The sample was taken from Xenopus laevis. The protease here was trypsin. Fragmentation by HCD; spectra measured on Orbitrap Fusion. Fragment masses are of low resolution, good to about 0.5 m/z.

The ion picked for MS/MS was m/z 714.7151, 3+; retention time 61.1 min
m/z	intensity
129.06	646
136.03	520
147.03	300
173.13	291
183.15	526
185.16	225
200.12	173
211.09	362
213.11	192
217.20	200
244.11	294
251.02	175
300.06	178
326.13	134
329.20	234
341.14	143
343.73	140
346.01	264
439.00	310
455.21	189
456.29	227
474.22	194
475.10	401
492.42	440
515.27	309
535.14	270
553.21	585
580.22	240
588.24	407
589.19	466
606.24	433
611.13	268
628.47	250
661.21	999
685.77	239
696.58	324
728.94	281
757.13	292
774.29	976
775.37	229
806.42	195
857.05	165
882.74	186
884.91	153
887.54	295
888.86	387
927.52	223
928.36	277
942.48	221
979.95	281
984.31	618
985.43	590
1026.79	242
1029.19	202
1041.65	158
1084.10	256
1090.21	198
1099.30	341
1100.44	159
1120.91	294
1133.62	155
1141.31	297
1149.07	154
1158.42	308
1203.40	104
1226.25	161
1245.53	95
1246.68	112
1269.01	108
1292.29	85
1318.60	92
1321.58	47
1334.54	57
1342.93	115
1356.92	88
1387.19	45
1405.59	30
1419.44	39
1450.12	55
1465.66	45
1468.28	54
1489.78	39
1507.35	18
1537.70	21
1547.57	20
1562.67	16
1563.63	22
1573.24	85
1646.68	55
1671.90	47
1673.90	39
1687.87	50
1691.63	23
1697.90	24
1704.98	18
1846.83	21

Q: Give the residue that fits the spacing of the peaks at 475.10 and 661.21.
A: The gap comes to 186.11. The residue that fits is tryptophan (W), residue mass 186.08.

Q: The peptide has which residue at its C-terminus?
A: K, that is, lysine.

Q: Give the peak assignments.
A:
- 129.06: y1-H2O
- 147.03: y1
- 200.12: y2-H2O
- 346.01: y3
- 474.22: b4-H2O
- 475.10: y4
- 492.42: b4 or y8^2
- 580.22: b11^2
- 588.24: b5-H2O
- 589.19: b5-NH3
- 606.24: b5
- 628.47: y11^2 or b12^2
- 661.21: y5
- 774.29: y6
- 775.37: y6 isotope
- 887.54: y7 or b8
- 984.31: y8
- 1099.30: y9
- 1100.44: y9 isotope
- 1158.42: b11

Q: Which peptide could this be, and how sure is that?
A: QLIHNPPSGVDPIIWEQAK
Estimated probability: 99%
Alternatives: none in contention

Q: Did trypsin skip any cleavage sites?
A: No.

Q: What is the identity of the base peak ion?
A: That peak, m/z 661.21, is y5: the last 5 residues (WEQAK), charge 1+.